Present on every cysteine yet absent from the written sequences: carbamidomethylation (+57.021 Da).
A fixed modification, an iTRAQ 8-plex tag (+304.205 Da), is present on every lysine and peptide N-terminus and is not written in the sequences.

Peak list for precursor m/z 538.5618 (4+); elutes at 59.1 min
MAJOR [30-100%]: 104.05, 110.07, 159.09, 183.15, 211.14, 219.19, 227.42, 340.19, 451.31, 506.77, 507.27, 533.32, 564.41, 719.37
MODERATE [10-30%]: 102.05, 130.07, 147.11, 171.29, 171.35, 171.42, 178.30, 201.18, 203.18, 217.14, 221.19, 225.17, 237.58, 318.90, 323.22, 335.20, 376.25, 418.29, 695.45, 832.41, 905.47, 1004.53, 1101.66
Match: LDEGWVPLEIMIK (firm, 99%)
Modifications: only the fixed ones; Formula: C86[13C]14H163N21[15N]2O26S; Calculated mass: 2150.2271 Da; Precursor error: -4.2 ppm; Observed mass: 2150.218 Da; Stretches of unproven order: E3-G4, P7-I10
Fragment matches:
- 102.05: imm(E)
- 104.05: imm(M)
- 159.09: imm(W)
- 340.19: int PLE
- 418.29: b1
- 451.31: y1
- 533.32: b2
- 564.41: y2
- 695.45: y3
- 719.37: b4
- 905.47: b5
- 1004.53: b6

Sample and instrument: Organism of origin: Capra hircus. The study compares ovarian protein abundance between prepubertal and pubertal goats of an indigenous breed to find proteins linked to puberty onset. Left ovaries from three prepubertal and three pubertal goats were labelled with iTRAQ, pooled and analysed together by LC-MS/MS. Experimental condition: strain: Anhui white goat; material: ovary; itraq mix: prepubertal and pubertal ovaries. Digested with trypsin. The mass spectrometer was Q Exactive HF.